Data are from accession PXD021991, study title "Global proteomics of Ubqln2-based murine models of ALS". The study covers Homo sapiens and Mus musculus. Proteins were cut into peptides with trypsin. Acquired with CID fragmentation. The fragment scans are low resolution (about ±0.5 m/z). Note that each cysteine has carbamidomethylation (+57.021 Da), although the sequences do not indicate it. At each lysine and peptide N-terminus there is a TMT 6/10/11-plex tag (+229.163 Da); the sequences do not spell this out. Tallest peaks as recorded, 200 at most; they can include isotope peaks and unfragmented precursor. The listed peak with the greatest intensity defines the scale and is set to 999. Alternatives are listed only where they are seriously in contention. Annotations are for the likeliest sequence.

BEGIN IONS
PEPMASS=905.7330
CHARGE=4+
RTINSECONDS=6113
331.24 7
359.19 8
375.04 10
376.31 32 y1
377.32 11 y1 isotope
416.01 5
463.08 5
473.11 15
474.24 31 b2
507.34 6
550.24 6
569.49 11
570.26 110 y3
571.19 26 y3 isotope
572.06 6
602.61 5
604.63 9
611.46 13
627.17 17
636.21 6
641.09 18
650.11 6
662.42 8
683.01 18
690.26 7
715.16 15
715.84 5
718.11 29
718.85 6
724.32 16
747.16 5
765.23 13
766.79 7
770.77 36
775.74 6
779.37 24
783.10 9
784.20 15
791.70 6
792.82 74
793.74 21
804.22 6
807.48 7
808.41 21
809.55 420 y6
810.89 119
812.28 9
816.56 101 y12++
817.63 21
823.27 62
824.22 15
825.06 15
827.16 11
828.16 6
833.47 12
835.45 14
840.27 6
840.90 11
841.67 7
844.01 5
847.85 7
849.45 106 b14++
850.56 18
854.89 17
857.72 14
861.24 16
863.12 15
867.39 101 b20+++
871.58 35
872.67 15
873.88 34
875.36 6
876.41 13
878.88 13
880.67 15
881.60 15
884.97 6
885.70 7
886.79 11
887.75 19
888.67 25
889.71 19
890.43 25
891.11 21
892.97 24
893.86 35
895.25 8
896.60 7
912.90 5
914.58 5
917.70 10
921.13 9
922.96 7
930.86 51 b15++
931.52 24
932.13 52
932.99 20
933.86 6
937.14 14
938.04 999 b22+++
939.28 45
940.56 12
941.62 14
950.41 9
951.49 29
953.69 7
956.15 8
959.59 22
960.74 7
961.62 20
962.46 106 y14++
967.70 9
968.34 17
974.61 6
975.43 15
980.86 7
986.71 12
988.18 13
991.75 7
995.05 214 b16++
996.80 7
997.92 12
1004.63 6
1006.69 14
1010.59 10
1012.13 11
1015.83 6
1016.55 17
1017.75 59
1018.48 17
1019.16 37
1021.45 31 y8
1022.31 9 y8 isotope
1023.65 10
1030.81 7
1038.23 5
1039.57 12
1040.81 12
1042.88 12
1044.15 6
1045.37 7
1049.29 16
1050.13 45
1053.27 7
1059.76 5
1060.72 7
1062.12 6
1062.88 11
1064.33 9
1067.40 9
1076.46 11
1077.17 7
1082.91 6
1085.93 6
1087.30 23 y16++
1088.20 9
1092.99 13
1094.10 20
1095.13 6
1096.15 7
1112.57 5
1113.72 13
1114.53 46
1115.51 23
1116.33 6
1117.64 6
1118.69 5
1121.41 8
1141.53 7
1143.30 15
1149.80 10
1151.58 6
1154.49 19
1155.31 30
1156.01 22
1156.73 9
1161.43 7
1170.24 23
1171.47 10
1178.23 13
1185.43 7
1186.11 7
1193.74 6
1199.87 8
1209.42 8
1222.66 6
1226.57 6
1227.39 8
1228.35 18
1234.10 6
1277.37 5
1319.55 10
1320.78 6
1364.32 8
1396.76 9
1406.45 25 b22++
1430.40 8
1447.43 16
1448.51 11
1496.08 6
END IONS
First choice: EDGSFQGPTGNQHIYQPVGKPDPAAPPK (prob. 99%)
Modified residues: only the fixed ones | Chemical formula: C154[13C]12H254N39[15N]3O48 | Theoretical neutral mass: 3618.9039 Da | Precursor mass error: -0.3 ppm | Protein match: Focal adhesion kinase 1 (Ptk2, P34152) | Observed mass: 3618.903 Da